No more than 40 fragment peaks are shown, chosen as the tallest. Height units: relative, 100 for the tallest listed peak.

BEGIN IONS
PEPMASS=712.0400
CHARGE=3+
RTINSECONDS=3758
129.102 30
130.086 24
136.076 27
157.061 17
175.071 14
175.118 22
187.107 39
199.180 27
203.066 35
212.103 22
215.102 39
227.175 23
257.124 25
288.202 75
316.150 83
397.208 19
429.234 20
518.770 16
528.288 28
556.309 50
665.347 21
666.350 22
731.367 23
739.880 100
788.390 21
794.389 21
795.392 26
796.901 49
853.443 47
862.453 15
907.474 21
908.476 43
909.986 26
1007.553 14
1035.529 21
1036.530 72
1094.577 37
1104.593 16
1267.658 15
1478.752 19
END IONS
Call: SDLLLNPNYNKERPWFK
Match probability: 99%
Bond coverage: 8 of 16
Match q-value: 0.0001
Taxon: Fervidobacterium pennivorans
Observed mass: 2133.098 Da
Peak annotations:
y1-H2O 129.10
y1-NH3 130.09
imm Y 136.08
a2 175.07
internal-LL-CO 199.18
b2 203.07
internal-NP 212.10
internal-LL 227.18
b3 316.15
b4 429.23
internal-NKER 528.29
y11-NH3(2+) 731.37
y11(2+) 739.88
y12-NH3(2+) 788.39
y12(2+) 796.90
y13(2+) 853.44
y6 862.45
y14(2+) 909.99
y8 1104.59
y9 1267.66
y11 1478.75

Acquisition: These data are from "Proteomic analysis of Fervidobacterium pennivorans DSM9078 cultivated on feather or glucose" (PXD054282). Sample: Fervidobacterium pennivorans DSM 9078. Conditions of this sample: strain: DSM 9078; genome: CP003260. Peptides were produced with trypsin as the protease. Instrument: Orbitrap Exploris 480.